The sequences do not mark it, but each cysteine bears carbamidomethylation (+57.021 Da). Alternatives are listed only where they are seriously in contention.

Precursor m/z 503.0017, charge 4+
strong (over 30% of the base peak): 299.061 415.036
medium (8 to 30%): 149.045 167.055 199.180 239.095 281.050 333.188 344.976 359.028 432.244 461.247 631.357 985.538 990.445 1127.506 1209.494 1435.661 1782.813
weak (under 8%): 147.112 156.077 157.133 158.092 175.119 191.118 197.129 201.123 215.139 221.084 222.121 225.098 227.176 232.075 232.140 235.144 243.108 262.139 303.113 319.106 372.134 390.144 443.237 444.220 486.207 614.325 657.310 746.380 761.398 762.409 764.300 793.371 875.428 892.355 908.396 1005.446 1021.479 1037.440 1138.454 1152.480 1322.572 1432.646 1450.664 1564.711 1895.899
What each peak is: y1-NH3 (158.092); y1 (175.119); a2 (199.180); y4-H2O 2+ (222.121); b2 (227.176); y2 (232.140); y3 (333.188); y4-H2O (443.237); y4-NH3 (444.220); y4 (461.247); FNHS internal (486.207); y6-NH3 (614.325); y6 (631.357); y12 2+ (657.310); y7 (746.380); y8 (875.428); y9 (990.445); y10 (1127.506); y13-H2O (1432.646); b13 (1435.661); y13 (1450.664); y14 (1564.711); y16 (1782.813); y17 (1895.899)
Peptide candidates:
- ILAFNHSVHDEDGLQTGR [99%]
Theoretical neutral mass: 2007.9763 Da; Precursor mass error: +0.7 ppm; Share of listed intensity explained: 30%; Backbone bonds with an ion: 15 of 17; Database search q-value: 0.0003; Order taken from the database: A3-F4, S7-V8

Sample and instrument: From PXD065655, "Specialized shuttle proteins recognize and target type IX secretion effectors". Organism(s): Flavobacterium johnsoniae. Experimental condition: strain: CJ1827 (streptomycin-resistant derivative of ATCC 17061); material: cell lysate; medium: Casitone Yeast Extract (CYE); extract: anti-GFP co-immunoprecipitation after DSSO cross-linking. Proteins were digested with trypsin. MS instrument: Q Exactive Plus. Where isotope peaks gave a fragment's charge, it was converted to its singly charged m/z.